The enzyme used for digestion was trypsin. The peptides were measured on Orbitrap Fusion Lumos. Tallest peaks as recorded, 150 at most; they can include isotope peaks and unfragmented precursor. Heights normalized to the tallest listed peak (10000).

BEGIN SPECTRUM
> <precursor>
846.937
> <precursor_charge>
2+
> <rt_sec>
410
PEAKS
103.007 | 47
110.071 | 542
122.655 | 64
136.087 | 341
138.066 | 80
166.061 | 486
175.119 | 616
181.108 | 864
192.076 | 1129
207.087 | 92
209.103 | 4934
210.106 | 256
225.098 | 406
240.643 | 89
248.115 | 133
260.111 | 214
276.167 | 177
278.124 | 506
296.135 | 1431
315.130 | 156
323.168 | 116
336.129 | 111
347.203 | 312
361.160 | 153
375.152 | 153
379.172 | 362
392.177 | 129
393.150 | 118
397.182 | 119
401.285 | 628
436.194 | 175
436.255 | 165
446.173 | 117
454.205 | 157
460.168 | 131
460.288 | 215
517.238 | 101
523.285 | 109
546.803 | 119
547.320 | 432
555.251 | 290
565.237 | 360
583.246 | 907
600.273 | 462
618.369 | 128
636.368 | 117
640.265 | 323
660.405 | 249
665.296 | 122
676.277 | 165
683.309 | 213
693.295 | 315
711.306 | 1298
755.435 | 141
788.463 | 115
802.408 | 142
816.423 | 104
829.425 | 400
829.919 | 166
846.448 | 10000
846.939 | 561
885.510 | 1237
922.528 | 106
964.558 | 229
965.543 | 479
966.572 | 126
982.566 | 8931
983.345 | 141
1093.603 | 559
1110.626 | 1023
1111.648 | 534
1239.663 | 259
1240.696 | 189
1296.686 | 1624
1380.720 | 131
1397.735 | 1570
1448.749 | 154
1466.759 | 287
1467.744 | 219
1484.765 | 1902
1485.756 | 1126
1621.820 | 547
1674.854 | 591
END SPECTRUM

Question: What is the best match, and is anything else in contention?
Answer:
1. AHSTGEQPPQLSLATR (confidence 0.99)

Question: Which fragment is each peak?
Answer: y9 at 982.566, b2 at 209.103, y14 at 1484.765, y12 at 1296.686, y13 at 1397.735, b3 at 296.135, b7 at 711.306, y8 at 885.510, y14 M+1 at 1485.756, y10 at 1110.626, b6 at 583.246, a2 at 181.108, y1 at 175.119, precursor 2+ at 846.939, y10-NH3 at 1093.603, y15 at 1621.820, immonium H at 110.071, b3-H2O at 278.124, y9-NH3 at 965.543, y5 at 547.320, HS internal at 225.098, b4-H2O at 379.172, b6-H2O at 565.237, b7-H2O at 693.295, y3 at 347.203, a6 at 555.251, y14-H2O at 1466.759, y11 at 1239.663, b2 M+1 at 210.106, y6 at 660.405, y9-H2O at 964.558, y14-NH3 at 1467.744, y4 at 460.288, a7 at 683.309, y2 at 276.167, b5-H2O at 436.194, PPQL internal at 436.255, b5 at 454.205, GEQ internal at 315.130, STGE internal at 375.152, y15-H2O 2+ at 802.408, y13-NH3 at 1380.720, b4 at 397.182, PPQLSL internal at 636.368, QPP internal at 323.168, y7 at 788.463, PPQLS internal at 523.285, b10 2+ at 517.238, HS-H2O internal at 207.087

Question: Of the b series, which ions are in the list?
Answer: b2, b3, b4, b5, b6, b7 and b10.

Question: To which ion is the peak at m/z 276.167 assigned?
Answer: At m/z 276.167: y2, corresponding to the last 2 residues (TR), charge 1+.

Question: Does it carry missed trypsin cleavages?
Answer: None.